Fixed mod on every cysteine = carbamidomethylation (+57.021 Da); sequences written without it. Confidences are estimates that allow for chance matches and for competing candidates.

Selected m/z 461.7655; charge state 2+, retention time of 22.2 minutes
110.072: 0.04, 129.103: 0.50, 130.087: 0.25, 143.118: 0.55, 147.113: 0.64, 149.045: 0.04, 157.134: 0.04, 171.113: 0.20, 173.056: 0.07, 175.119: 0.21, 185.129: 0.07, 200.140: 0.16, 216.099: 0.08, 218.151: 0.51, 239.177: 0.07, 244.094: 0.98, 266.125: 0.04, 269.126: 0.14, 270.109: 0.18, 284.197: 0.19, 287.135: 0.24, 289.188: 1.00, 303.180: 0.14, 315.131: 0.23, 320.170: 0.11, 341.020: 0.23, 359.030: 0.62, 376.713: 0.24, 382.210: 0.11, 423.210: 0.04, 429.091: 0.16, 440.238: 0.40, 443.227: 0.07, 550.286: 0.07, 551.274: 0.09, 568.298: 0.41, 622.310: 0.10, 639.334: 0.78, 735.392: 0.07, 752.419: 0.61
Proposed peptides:
- GILAQHQR - very high
Elemental formula: C39H67N15O11
Calculated monoisotopic mass: 921.5144 Da
Share of listed intensity explained: 40%
Backbone bonds with an ion: 6 of 7
Precursor neutral mass: 921.516 Da
Residues the ladder does not order: G1-I2
Fragment ions: 110.07 [immonium H]; 143.12 [a2]; 171.11 [b2]; 175.12 [y1]; 284.20 [b3]; 303.18 [y2]; 320.17 [y5^2]; 376.71 [y6^2]; 423.21 [y3-NH3]; 440.24 [y3]; 550.29 [y4-H2O]; 551.27 [y4-NH3]; 568.30 [y4]; 622.31 [y5-NH3]; 639.33 [y5]; 735.39 [y6-NH3]; 752.42 [y6]

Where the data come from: Organism(s): Homo sapiens. Enzymatic digestion was performed using trypsin. The peptide ions were fragmented by HCD.